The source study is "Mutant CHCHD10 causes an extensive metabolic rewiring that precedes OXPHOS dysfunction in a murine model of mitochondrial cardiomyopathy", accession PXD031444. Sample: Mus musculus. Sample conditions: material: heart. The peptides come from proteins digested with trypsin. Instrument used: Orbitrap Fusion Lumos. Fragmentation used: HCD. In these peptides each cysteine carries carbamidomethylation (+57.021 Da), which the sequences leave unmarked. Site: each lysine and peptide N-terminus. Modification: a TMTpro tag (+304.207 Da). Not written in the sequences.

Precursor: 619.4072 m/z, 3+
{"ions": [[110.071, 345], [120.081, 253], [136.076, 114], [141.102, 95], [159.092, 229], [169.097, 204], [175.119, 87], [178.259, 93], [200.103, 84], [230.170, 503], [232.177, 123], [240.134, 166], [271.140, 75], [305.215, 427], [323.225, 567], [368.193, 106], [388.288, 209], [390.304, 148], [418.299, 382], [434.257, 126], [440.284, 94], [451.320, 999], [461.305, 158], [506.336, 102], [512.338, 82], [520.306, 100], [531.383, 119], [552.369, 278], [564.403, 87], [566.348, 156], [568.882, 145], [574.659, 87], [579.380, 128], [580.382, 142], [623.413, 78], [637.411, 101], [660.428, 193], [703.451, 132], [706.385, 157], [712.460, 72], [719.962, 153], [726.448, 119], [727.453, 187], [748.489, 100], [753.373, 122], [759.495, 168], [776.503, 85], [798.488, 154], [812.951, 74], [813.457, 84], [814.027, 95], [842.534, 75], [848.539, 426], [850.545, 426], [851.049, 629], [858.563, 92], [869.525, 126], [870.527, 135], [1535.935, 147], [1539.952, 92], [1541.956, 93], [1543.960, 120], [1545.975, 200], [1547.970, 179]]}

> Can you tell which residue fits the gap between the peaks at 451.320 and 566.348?
Observed difference: 115.028. Matching residue: aspartate (D). Residue mass: 115.027.

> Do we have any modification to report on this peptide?
Modifications to report: none.

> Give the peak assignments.
305.215 intact tag, 390.304 a1+, 418.299 b1+, 451.320 y1+, 531.383 b2+, 566.348 y2+, 660.428 b3+, 703.451 b7++, 719.962 y7++, 759.495 b4+, 858.563 b5+

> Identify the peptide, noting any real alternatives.
ILEVVKDK
ID confidence: very strong, 99%

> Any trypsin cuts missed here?
The sequence shows 1: after K6.